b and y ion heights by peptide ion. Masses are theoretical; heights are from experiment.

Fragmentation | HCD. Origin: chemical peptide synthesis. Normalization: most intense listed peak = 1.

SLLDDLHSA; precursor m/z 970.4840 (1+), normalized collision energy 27
201.123 0.05 b2
314.146 1.00 y3
427.230 0.23 y4
429.234 0.08 b4
542.257 0.18 y5
544.261 0.30 b5
657.345 0.17 b6
770.368 0.15 y7
794.404 0.99 b7
881.436 0.81 b8

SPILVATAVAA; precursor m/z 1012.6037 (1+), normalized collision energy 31
185.092 0.06 b2
298.176 0.69 b3
411.260 1.00 b4
510.329 0.64 b5
581.366 0.47 b6
682.413 0.15 b7
753.451 0.15 b8
852.519 0.06 b9

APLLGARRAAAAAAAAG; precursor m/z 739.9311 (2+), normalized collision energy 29
147.076 0.13 y2
169.097 0.22 b2
218.114 0.16 y3
282.181 0.25 b3
395.265 0.15 b4
514.291 0.09 y12++
524.822 0.13 b11++
542.802 0.10 y13++
560.341 0.10 b12++
595.859 0.26 b13++
631.378 0.47 b14++
655.886 0.06 y15++
666.897 0.84 b15++
702.415 1.00 b16++
704.413 0.18 y16++
800.437 0.15 y10
1084.597 0.09 y13